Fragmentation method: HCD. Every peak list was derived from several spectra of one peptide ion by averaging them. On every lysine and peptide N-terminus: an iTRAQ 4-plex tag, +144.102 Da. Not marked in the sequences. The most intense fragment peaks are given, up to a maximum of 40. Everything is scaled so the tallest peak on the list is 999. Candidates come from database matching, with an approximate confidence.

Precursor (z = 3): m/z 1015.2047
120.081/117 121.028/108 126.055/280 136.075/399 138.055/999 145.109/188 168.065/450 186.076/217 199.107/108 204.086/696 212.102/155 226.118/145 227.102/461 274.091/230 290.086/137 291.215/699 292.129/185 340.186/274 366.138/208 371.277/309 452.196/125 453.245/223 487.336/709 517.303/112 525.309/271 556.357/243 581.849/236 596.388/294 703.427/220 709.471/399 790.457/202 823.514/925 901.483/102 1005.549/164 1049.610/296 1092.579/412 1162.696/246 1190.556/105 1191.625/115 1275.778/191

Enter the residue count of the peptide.
Residue count: 24.

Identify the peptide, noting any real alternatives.
ILPQINPELLYQTSVSSQSFS[Phospho]PVK (prob. 99%)

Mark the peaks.
823.514 = b6 | 487.336 = y3 | 291.215 = y1 | 227.102 = int PE | 1092.579 = y9-H3PO4 | 136.075 = Imm-Y | 709.471 = b5 | 371.277 = b2 | 1049.610 = b8 | 596.388 = b4 | 340.186 = int PEL | 1162.696 = b9 | 556.357 = y4-H3PO4 | 453.245 = int PQIN | 703.427 = y5-H3PO4 | 790.457 = y6-H3PO4 | 1275.778 = b10 | 145.109 = tag ion | 292.129 = int YQ | 1005.549 = y8-H3PO4 | 212.102 = int NP | 226.118 = int PQ | 120.081 = Imm-F | 199.107 = int PE-CO | 1190.556 = y9

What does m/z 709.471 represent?
mz=709.471; ion=b5; description=the first 5 residues (ILPQI), charge 1+

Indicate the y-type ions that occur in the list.
y1, y3 and y9.